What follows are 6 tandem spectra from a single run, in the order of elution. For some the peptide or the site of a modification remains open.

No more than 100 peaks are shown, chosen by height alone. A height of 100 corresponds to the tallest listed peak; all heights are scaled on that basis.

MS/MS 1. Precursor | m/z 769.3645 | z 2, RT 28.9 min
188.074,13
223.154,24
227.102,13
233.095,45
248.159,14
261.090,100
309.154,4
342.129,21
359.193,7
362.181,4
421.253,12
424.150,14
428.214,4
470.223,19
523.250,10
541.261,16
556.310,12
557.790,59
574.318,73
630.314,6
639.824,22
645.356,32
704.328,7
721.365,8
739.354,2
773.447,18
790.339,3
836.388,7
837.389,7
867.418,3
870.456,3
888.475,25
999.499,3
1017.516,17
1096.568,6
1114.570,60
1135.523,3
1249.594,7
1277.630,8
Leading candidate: MEYPEDKAPTQTK - near certain
Annotated peaks:
* 248.159 = y2
* 574.318 = y5
* 645.356 = y6
* 773.447 = y7
* 888.475 = y8
* 1017.516 = y9
* 1114.570 = y10
* 557.790 = y10^2
* 1277.630 = y11
* 261.090 = b2
* 424.150 = b3
* 359.193 = y3-NH3
* 556.310 = y5-H2O
* 870.456 = y8-H2O
* 999.499 = y9-H2O
* 1096.568 = y10-H2O
* 630.314 = y11-H2O^2
* 233.095 = a2
* 227.102 = PE internal
* 342.129 = PED internal
* 428.214 = PTQT internal
* 470.223 = PEDK internal
* 541.261 = PEDKA internal
Likely co-fragmented peptide: HIEQSDQGC[+57.0215]GGGGGKDNADVFR [z=3] - y3 421.253, y6 721.365, y7 836.388, y13 1249.594

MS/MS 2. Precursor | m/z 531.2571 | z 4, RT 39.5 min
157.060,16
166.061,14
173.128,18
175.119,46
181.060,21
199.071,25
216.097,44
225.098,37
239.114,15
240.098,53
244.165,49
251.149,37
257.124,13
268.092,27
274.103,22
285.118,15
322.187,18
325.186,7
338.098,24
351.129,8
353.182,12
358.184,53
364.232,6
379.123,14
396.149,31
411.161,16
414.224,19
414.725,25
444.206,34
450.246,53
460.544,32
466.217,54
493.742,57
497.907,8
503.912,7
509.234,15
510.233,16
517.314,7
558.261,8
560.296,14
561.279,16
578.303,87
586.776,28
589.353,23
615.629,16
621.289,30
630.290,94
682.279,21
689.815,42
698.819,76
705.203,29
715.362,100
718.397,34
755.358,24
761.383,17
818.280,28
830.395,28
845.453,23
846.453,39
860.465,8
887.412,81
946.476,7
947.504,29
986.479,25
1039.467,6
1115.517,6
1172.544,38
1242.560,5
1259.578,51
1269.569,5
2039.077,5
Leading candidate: NEQQIIHSGEVGDHQQFR - near certain
Annotated peaks:
* 175.119 = y1
* 322.187 = y2
* 450.246 = y3
* 578.303 = y4
* 715.362 = y5
* 358.184 = y5^2
* 830.395 = y6
* 887.412 = y7
* 444.206 = y7^2
* 986.479 = y8
* 493.742 = y8^2
* 1115.517 = y9
* 558.261 = y9^2
* 1172.544 = y10
* 586.776 = y10^2
* 1259.578 = y11
* 630.290 = y11^2
* 698.819 = y12^2
* 466.217 = y12^3
* 755.358 = y13^2
* 503.912 = y13^3
* 560.296 = y4-H2O
* 561.279 = y4-NH3
* 1242.560 = y11-NH3
* 621.289 = y11-H2O^2
* 689.815 = y12-H2O^2
* 216.097 = a2
* 225.098 = HS internal
* 251.149 = IH internal
* 257.124 = QQ internal
* 274.103 = SGE internal
* 364.232 = IIH internal
* 411.161 = HSGE internal

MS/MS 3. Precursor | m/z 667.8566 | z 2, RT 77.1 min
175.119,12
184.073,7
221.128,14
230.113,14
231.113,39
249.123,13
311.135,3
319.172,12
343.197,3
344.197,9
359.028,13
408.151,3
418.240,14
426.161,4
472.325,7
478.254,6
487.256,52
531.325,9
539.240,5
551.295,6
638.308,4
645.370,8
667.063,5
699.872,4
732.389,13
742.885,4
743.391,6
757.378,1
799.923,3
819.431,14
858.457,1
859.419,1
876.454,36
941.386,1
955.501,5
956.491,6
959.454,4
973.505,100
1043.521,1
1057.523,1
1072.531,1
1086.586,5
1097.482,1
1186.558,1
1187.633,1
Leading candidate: FTLPGSSNLVSGR - near certain
Annotated peaks:
* 175.119 = y1
* 319.172 = y3
* 418.240 = y4
* 531.325 = y5
* 645.370 = y6
* 819.431 = y8
* 876.454 = y9
* 973.505 = y10
* 487.256 = y10^2
* 1086.586 = y11
* 1187.633 = y12
* 249.123 = b2
* 859.419 = y9-NH3
* 955.501 = y10-H2O
* 478.254 = y10-H2O^2
* 231.113 = b2-H2O
* 344.197 = b3-H2O
* 221.128 = a2

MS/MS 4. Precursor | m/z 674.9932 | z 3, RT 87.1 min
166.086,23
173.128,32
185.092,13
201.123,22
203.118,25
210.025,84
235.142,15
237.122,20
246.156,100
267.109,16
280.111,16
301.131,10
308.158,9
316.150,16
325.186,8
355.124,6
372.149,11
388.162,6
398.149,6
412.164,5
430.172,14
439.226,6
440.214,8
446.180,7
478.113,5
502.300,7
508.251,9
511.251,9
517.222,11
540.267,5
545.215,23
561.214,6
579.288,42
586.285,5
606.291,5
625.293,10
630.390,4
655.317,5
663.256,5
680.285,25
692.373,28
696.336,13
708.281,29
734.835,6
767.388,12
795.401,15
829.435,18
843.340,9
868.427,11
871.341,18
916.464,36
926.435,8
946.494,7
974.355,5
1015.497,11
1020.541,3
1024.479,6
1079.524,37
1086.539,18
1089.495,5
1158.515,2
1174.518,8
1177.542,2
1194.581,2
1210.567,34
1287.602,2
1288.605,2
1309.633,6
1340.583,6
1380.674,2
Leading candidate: QTINADAVMYSHIAFDAR - near certain
Annotated peaks:
* 246.156 = y2
* 508.251 = y4
* 579.288 = y5
* 692.373 = y6
* 829.435 = y7
* 916.464 = y8
* 1079.524 = y9
* 540.267 = y9^2
* 1210.567 = y10
* 1309.633 = y11
* 655.317 = y11^2
* 1380.674 = y12
* 325.186 = b3-H2O
* 439.226 = b4-H2O
* 440.214 = b4-NH3
* 511.251 = b5-NH3
* 625.293 = b6-H2O
* 696.336 = b7-H2O
* 795.401 = b8-H2O
* 926.435 = b9-H2O
* 1089.495 = b10-H2O
* 372.149 = NADA internal
* 388.162 = YSH internal

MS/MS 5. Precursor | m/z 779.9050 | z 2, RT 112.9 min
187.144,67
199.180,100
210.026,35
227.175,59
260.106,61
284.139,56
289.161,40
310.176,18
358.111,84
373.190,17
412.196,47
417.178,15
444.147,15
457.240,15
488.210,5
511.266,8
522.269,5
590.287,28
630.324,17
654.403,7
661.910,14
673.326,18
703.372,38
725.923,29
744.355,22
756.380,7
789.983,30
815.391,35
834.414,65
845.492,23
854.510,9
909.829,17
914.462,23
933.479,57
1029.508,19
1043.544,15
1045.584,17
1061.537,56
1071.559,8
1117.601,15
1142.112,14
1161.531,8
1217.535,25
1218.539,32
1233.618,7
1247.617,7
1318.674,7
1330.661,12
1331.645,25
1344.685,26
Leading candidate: TIPWQVMLSVDGGR - near certain
Annotated peaks:
* 289.161 = y3
* 590.287 = y6
* 703.372 = y7
* 834.414 = y8
* 933.479 = y9
* 1061.537 = y10
* 1247.617 = y11
* 522.269 = y10-H2O^2
* 187.144 = a2
* 412.196 = PWQ internal
* 511.266 = PWQV internal
Likely co-fragmented peptide: IIIGMDVAASEFYK [z=2] - b2 227.175, y2 310.176, y3 457.240, y6 744.355, y7 815.391, y8 914.462

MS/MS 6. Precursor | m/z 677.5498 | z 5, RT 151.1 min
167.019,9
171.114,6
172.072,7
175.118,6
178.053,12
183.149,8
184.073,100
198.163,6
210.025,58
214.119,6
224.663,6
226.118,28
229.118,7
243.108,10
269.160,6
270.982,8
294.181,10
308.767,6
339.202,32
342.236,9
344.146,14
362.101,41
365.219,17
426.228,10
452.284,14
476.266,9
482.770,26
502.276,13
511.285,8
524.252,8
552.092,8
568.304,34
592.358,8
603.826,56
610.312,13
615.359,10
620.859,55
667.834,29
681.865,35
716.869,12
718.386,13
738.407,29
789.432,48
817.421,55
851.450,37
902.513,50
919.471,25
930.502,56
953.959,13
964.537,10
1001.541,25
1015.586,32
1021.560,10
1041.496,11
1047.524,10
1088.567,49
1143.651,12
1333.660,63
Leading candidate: KHGGVIMGAIGNAVGLMDDLVGGM[+15.9949]SGLSDLHAFK - toss-up; else KHGGVIMGAIGNAVGLM[+15.9949]DDLVGGMSGLSDLHAFK - long shot
The doubt is over which residue is modified.
Annotated peaks for the first candidate:
* 294.181 = y2
* 365.219 = y3
* 502.276 = y4
* 615.359 = y5
* 817.421 = y7
* 930.502 = y8
* 592.358 = b6
* 851.450 = b9
* 426.228 = b9^2
* 964.537 = b10
* 482.770 = b10^2
* 1021.560 = b11
* 511.285 = b11^2
* 568.304 = b12^2
* 603.826 = b13^2
* 681.865 = b15^2
* 738.407 = b16^2
* 214.119 = GGV internal
* 243.108 = GNA internal
* 344.146 = DDL internal
* 362.101 = MDD internal
Likely co-fragmented peptide: IPQLIAEIMGLR [z=2] - y1 175.118, b3 339.202, b4 452.284, y4 476.266, y6 718.386, y8 902.513, y10 1143.651

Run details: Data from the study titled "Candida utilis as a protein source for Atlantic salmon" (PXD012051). The sample was taken from Salmo salar. Conditions of this sample: material: blood plasma. Protease for the digest: trypsin. The instrument in this experiment was Q Exactive.